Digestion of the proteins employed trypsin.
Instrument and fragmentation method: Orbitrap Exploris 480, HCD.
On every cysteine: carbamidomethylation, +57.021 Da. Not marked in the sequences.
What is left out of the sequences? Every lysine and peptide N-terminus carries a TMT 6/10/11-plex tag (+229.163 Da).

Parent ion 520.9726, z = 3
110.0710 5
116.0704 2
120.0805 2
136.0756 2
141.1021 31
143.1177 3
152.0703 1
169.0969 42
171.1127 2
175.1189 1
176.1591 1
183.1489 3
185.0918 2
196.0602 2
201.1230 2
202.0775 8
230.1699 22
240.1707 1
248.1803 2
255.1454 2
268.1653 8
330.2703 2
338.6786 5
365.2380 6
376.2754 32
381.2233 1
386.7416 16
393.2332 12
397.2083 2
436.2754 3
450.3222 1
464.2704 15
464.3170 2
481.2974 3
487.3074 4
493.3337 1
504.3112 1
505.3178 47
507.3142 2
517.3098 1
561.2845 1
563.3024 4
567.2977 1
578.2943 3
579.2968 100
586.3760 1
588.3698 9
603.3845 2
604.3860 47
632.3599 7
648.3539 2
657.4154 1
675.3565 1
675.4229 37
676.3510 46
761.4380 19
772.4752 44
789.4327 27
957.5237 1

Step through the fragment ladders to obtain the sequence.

With a charge of 3+, the precursor at m/z 520.9726 amounts to 1559.896 Da as a neutral molecule.

Series: y; read from: C-terminus; start: water plus a proton (19.018):
y1 376.2754: +357.2576 = K(+229.16)
y2 505.3178: +129.0424 = E
y3 604.3860: +99.0682 = V
y4 675.4229: +71.0369 = A
y5 772.4752: +97.0523 = P
Beyond the last y ion, up to the whole peptide (MH+): 788.43 = an unread stretch

The b-ion series, read from the N-terminus, with a start of 1.007 (one proton):
b1 393.2332: +392.2259 = Y with the terminal +229.16
b2 464.2704: +71.0372 = A
b3 579.2968: +115.0264 = D
b4 676.3510: +97.0542 = P
b5 789.4327: +113.0817 = L/I
b7 957.5237: +168.0910 = perhaps A + P (order unknown)
The last b ion falls 585.37 short of MH+ minus water, which corresponds to an unread stretch

We match the spectrum to YADPIPAVEK, calculated mass 1559.896 Da. The steps do not tell L from I, so the letters chosen there are not shown by the ladders.

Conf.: 0.99
Matched peaks:
376.2754 y1
505.3178 y2
604.3860 y3
675.4229 y4
772.4752 y5
386.7416 y5²⁺
393.2332 b1
464.2704 b2
579.2968 b3
676.3510 b4
789.4327 b5
957.5237 b7
487.3074 y2-H2O
586.3760 y3-H2O
657.4154 y4-H2O
561.2845 b3-H2O
365.2380 a1
436.2754 a2
648.3539 a4
761.4380 a5
141.1021 PA-CO internal
143.1177 AV-CO internal
169.0969 PA internal
171.1127 AV internal
268.1653 PAV internal
397.2083 ADPI internal
136.0756 Imm-Y
230.1699 intact tag